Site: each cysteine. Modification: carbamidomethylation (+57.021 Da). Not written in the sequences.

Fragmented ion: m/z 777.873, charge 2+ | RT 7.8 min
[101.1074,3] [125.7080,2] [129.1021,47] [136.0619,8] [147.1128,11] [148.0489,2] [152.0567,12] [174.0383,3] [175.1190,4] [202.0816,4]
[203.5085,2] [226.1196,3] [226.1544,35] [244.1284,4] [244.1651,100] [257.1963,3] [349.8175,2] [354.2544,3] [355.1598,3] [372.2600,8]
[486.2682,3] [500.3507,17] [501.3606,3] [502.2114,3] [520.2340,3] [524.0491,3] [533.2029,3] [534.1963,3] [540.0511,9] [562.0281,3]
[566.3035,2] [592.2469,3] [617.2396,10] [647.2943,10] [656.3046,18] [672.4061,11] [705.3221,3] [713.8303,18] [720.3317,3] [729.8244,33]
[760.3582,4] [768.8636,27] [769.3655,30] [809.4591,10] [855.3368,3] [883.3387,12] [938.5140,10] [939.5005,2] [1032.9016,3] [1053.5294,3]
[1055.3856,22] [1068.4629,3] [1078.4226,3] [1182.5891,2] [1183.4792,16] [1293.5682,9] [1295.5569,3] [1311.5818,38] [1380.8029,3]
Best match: KDEEDEHGDKKPK
Assignment confidence: 99%
Modifications: none; Theoretical neutral mass: 1553.7322 Da; Cleavages seen: 11 of 12; Neutral mass: 1553.731 Da
Peak labels:
  244.1651 y2
  129.1021 y1-H2O
  1311.5818 b11
  226.1544 y2-H2O
  769.3655 parent-NH3 2+
  768.8636 parent-H2O 2+
  1055.3856 b9
  656.3046 b11 2+
  713.8303 y12 2+
  500.3507 y4
  1183.4792 b10
  883.3387 b7
  672.4061 y6
  147.1128 y1
  809.4591 y7
  617.2396 b5
  647.2943 b11-H2O 2+
  938.5140 y8
  1293.5682 b11-H2O
  372.2600 y3
  244.1284 b2
  355.1598 b3-H2O
  226.1196 b2-H2O
  257.1963 KK internal
  502.2114 b4
  705.3221 y12-NH3 2+
  101.1074 a1
  592.2469 b10 2+
  1053.5294 y9
  1182.5891 y10

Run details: The sample material stems from Homo sapiens. Experimental condition: run type: fraction series; strain: HCCLM3; material: cells; health: hepatocellular carcinoma; method: Q Exactive, data-dependent LC-MS/MS. How were the ions fragmented? By HCD.